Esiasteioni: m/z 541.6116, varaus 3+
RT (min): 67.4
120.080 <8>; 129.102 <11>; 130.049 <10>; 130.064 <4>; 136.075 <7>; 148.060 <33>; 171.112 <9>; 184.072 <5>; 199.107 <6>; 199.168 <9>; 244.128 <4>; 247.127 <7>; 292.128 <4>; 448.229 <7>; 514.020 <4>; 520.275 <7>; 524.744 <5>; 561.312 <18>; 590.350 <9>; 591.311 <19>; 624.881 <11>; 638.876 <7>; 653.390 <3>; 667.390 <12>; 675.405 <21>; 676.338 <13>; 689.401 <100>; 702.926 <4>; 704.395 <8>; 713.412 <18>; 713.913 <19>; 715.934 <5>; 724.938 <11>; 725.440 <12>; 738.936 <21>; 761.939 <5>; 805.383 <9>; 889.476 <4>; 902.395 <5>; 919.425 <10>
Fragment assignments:
292.128	y2+
448.229	y3+
561.312	y4+
676.338	y5+
805.383	y6+
919.425	y7+
244.128	b2+
520.275	b4+
591.311	b5+
704.395	b6+
902.395	y7-NH3+
136.075	immonium Y
Possible identities:
* KDYIALNEDLRSW (confidence 50%)
* KDYLALNEDLRSW (confidence 50%)
These differ only by I and L, which have the same mass.

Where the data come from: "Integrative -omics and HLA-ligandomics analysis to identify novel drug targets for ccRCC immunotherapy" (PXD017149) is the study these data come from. The sample originates from Homo sapiens. The sample: material: tumor tissue; clinical group: clear cell renal cell carcinoma; extract: HLA class II peptides (Tü39 and L243 immunoprecipitation). There was no protease digestion in this experiment. Acquisition: HCD on LTQ Orbitrap.